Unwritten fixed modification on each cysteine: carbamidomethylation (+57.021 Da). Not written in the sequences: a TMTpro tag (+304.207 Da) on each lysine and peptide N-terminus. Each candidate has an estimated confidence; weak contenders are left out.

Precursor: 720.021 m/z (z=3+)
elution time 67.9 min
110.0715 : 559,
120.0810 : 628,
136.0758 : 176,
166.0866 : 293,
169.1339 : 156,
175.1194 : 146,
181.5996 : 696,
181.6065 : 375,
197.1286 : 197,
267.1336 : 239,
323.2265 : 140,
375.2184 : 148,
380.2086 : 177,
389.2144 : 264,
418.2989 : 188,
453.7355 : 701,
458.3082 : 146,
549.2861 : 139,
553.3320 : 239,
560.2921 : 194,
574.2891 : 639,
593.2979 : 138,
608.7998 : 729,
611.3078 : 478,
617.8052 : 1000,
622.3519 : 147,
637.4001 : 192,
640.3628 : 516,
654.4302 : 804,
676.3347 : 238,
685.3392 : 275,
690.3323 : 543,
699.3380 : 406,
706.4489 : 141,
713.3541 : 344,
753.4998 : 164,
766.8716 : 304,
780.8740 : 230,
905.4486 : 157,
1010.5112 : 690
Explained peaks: 166.0866 (y1 +F) | 267.1336 (y2 +T) | 418.2989 (b1 +L) | 1010.5112 (b6) | 574.2891 (b7++ +H) | 617.8052 (b8++ +S) | 699.3380 (b9++ +Y) | 780.8740 (b10++ +Y) | 608.7998 (b8-H2O++) | 690.3323 (b9-H2O++) | 110.0715 (imm. H) | 120.0810 (imm. F) | 136.0758 (imm. Y)
Assignment: LQEGYDHSYYFIATF (confidence 0.99)
Molecular formula: C97[13C]7H141N19[15N]2O29
Backbone bonds with an ion: 8 of 14
From protein: S-formylglutathione hydrolase (Esd, Q9R0P3)
Protein's organism: Mus musculus
Observed mass: 2157.041 Da
Cleavage: one end was not made by the enzyme
Order not shown by the fragments: Q2-D6, F11-A13

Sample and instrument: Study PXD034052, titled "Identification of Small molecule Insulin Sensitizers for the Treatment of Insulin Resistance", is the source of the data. Species of origin: Mus musculus. Sample details: multiplex: pooled TMTpro-16plex channels of mixed experimental conditions. For digestion, trypsin was used. Fragmentation by HCD; spectra measured on Orbitrap Eclipse.